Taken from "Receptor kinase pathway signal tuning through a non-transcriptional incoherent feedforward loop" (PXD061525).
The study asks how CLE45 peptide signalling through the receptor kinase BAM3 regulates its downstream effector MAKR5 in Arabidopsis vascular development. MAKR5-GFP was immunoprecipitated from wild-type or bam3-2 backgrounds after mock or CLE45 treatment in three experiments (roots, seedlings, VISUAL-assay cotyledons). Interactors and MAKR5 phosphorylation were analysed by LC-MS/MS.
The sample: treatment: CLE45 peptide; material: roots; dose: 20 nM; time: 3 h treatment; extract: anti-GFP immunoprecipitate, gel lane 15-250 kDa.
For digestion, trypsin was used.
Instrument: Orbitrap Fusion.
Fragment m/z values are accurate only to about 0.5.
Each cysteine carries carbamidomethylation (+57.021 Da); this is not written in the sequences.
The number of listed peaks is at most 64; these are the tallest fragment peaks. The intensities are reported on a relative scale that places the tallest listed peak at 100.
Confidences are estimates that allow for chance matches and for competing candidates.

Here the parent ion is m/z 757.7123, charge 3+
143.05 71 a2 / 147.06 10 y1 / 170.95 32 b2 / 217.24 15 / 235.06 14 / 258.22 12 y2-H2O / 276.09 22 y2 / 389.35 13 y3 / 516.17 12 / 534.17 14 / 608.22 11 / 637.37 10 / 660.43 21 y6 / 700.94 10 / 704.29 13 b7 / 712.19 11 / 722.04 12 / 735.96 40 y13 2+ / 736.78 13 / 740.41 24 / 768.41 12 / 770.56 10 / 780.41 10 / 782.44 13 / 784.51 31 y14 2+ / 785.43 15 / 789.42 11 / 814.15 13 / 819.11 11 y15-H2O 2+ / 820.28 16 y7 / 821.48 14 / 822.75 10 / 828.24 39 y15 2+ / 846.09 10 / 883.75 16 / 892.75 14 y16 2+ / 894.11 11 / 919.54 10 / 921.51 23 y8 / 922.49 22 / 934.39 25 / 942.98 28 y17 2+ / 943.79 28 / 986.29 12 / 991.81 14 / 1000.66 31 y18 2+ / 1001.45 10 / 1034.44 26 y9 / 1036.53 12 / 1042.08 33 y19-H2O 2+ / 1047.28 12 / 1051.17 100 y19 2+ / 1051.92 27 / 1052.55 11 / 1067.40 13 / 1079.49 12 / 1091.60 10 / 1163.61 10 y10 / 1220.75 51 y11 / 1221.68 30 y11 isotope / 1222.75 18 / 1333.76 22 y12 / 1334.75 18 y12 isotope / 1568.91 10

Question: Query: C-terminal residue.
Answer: Lysine [K].

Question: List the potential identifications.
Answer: AVTDTESPHLGEITCGTLLEK
Confidence in the match: 0.99
Lower-ranked matches: none

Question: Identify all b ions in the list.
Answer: b2 and b7.

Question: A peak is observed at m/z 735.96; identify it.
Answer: m/z 735.96 is labelled y13 2+, which refers to the last 13 residues (HLGEITCGTLLEK), charge 2+.